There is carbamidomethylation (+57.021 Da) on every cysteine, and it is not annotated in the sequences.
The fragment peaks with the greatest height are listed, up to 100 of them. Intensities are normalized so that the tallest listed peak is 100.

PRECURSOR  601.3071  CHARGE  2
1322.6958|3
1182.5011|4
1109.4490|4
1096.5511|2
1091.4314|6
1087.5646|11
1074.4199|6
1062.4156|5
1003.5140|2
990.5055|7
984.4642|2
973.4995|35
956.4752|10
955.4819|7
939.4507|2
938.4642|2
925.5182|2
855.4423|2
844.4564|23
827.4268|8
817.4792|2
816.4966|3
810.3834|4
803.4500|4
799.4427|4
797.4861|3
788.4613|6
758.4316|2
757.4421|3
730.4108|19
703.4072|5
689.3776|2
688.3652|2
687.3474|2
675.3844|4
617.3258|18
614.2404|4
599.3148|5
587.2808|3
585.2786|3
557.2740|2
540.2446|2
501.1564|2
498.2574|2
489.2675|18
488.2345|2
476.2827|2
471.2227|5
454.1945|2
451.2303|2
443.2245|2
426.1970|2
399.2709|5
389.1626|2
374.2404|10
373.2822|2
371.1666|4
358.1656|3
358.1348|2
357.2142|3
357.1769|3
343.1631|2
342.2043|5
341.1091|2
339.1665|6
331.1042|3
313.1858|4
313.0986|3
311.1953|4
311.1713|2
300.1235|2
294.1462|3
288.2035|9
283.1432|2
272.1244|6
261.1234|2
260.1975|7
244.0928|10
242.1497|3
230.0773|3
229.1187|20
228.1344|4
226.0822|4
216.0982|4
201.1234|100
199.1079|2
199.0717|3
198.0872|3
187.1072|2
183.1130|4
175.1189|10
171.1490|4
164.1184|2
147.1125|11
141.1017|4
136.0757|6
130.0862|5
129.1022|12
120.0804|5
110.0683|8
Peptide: DIENLQDNIK [almost certain]
Modified residues: none; Calculated mass: 1200.5986 Da; Precursor error: +0.8 ppm; Bonds covered: 8 of 9; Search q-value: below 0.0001; Measured neutral mass: 1200.600 Da
Fragment matches:
mz,ion
201.1234,a2
973.4995,y8
844.4564,y7
229.1187,b2
730.4108,y6
617.3258,y5
489.2675,y4
129.1022,y1-H2O
147.1125,y1
956.4752,y8-NH3
244.0928,internal EN
374.2404,y3
827.4268,y7-NH3
955.4819,y8-H2O
260.1975,y2
339.1665,internal IEN-H2O
130.0862,y1-NH3
599.3148,y5-H2O
471.2227,internal NLQD
226.0822,internal EN-H2O
228.1344,internal NL
216.0982,internal EN-CO
357.1769,internal IEN
242.1497,internal LQ
357.2142,y3-NH3
230.0773,internal DN
358.1656,b3
358.1348,internal QDN
454.1945,b4-H2O
343.1631,internal DNI

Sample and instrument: Sample conditions: organism: Cuerna striata; material: spermatostyles (pooled from several males); extract: SDS-PAGE gel slice, in-gel tryptic digest; fraction: gel slice 2. The enzyme used for digestion was trypsin. MS/MS acquired on Orbitrap Fusion Lumos.